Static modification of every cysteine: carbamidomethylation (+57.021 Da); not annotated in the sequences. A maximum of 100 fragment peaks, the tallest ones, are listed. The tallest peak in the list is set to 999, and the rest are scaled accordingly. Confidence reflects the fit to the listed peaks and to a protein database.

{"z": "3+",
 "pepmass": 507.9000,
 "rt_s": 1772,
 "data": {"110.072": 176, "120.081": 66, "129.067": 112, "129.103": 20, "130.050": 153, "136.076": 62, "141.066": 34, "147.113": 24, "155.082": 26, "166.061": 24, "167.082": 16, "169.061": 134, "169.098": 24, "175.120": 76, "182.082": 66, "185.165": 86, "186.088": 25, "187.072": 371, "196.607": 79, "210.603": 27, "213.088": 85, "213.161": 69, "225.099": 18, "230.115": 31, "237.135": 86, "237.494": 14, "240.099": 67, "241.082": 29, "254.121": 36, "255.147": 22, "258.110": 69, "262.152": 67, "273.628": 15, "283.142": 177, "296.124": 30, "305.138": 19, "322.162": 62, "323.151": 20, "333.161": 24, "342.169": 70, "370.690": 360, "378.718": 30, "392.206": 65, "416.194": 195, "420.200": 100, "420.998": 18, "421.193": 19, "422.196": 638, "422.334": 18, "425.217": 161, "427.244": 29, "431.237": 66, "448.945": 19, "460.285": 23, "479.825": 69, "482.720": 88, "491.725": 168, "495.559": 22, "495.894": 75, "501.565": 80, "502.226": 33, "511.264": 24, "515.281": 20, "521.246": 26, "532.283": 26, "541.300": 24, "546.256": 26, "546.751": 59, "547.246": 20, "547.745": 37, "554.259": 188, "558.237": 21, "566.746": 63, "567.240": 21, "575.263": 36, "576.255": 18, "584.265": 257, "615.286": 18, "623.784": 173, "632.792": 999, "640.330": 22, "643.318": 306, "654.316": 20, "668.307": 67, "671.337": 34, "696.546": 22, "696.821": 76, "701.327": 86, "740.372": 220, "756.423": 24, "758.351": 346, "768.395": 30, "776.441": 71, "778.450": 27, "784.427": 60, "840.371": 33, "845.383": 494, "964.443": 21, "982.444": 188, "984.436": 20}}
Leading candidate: Q(+0.98)GAPGQHSGFEYSR
Match confidence: confident, 98%
Explained intensity: 63%; Order not shown by the fragments: G5-Q6
Marked peaks:
y(1)+: 175.120
y(2)+: 262.152
y(3)+: 425.217
y(4)+: 554.259
y(5)+: 701.327
y(6)+: 758.351
y(7)+: 845.383
y(8)+: 982.444
y(8)++: 491.725
y(10)++: 584.265
y(11)++: 632.792
y(11)+++: 422.196
y(12)++: 668.307
y(13)++: 696.821
b(2)+: 187.072
b(3)+: 258.110
y(8)-H2O++: 482.720
y(9)-H2O++: 546.751
y(9)-NH3++: 547.246
y(10)-H2O++: 575.263
y(11)-H2O++: 623.784
b(2)-H2O+: 169.061
b(3)-H2O+: 240.099
b(3)-NH3+: 241.082
a(3)+: 230.115
precursor-NH3+++: 502.226
internal-GA: 129.067
internal-PG: 155.082
internal-AP: 169.098
internal-GQ: 186.088
internal-HS: 225.099
internal-PGQ: 283.142
internal-PGQH: 420.200
immonium H: 110.072
immonium F: 120.081
immonium Y: 136.076

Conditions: Material from Homo sapiens was analysed. Peptides were generated by digestion with trypsin. Spectra were acquired by HCD fragmentation.